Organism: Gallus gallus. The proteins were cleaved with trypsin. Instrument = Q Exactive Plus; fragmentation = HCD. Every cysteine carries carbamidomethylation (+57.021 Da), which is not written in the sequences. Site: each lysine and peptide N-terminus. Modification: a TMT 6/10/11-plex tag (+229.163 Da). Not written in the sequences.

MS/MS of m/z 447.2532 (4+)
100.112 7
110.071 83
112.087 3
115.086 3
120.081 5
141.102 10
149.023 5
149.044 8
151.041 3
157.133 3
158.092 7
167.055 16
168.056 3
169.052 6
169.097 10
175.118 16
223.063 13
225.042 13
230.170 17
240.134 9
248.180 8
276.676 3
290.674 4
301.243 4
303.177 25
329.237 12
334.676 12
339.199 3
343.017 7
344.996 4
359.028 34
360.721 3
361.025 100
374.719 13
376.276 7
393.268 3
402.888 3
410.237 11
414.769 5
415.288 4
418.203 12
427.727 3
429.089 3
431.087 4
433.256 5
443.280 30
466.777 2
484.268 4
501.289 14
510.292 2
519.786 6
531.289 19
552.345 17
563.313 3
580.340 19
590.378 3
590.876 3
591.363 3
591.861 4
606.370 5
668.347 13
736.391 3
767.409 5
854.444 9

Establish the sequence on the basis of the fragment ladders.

With a charge of 4+, the precursor at m/z 447.2532 amounts to 1784.984 Da as a neutral molecule.

y series, C-terminal residue first, counted from water plus a proton (19.018):
y1 175.118: +156.100 = R
y? 303.177: +128.059 = tentatively Q, or A + G, order unknown
y? 418.203: +115.026 = a mass that would fit D
y? 531.289: +113.086 = L/I
y? 668.347: +137.058 = H
y? 767.409: +99.062 = V
y? 854.444: +87.035 = S
Gap from the last y ion to MH+: 931.55 = an unread stretch

Here is the b series, read from the N-terminus and starting from a proton (1.007):
b1 329.237: +328.230 = V with the terminal +229.16
b2 443.280: +114.043 = N
b3 580.340: +137.060 = H

Joining the ladders at b 580.340 and y 854.444: 352.21 = an unread stretch

From these steps alone: VNH<352.21>SVHL<115.026><128.059>R. Mass does not tell L from I, so L stands for either.

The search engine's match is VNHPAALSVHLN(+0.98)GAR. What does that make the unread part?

352.21 = PAAL (calculated 352.211)
115.026 = N(+0.98) (calculated 115.027)
128.059 = GA (calculated 128.059)
The whole peptide comes to 1784.985 Da, against 1784.984 measured.

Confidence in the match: confident
Peak annotations: {"y1": 175.12, "y3": 303.18, "y4": 418.20, "y5": 531.29, "y6": 668.35, "y6 2+": 334.68, "y7": 767.41, "y8": 854.44, "y8 2+": 427.73, "y9 2+": 484.27, "y10 2+": 519.79, "y12 3+": 402.89, "b1": 329.24, "b2": 443.28, "b3": 580.34, "b3 2+": 290.67, "b4 2+": 339.20, "b5 2+": 374.72, "b6 2+": 410.24, "b7 2+": 466.78, "b8 2+": 510.29, "y1-NH3": 158.09, "b3-NH3": 563.31, "b8-H2O 2+": 501.29, "a1": 301.24, "a2": 415.29, "a3": 552.35, "internal PA-CO": 141.10, "internal PA": 169.10, "internal PAA": 240.13, "imm H": 110.07, "imm R-NH3": 112.09, "cleaved tag": 230.17}